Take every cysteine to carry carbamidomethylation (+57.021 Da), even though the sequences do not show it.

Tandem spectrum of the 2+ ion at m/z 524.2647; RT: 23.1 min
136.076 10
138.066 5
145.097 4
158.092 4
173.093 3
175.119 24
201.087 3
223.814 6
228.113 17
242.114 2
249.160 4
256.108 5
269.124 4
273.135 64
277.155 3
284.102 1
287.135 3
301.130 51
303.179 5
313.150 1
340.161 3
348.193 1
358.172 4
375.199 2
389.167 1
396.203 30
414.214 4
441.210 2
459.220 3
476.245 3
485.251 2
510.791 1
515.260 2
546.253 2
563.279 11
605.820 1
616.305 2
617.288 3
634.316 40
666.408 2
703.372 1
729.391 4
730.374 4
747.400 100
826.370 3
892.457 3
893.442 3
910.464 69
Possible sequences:
#1 HYLASTAER	very strong, 99%
Mods: none | Molecular formula: C45H70N14O15 | Calculated mass: 1046.5145 Da | Error: +0.3 ppm | Matched intensity: 89% | Bonds covered: 7 of 8 | Observed mass: 1046.515 Da | Residues the ladder does not order: A7-E8
Peak assignments: y7 747.400; y8 910.464; a2 273.135; b2 301.130; y6 634.316; b3-18 396.203; y1 175.119; y5 563.279; Imm-Y 136.076; y7-18 729.391; TA-28 internal 145.097; y3-17 358.172; y7-17 730.374; b3 414.214; YL-28 internal 249.160; y1-17 158.092; y2-17 287.135; y4 476.245; y8-17 893.442; y4-17 459.220; AE internal 201.087; y6-17 617.288; y8-18 892.457; TA internal 173.093; YL internal 277.155; y5-17 546.253; precursor-18^2 515.260; y6-18 616.305; b4 485.251; y3 375.199; STAE internal 389.167; YLA internal 348.193

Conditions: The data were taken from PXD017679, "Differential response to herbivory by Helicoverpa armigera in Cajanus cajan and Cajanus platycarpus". Sample from Cajanus cajan. Conditions of this sample: material: leaf. For digestion, trypsin was used. Which instrument? Q Exactive HF.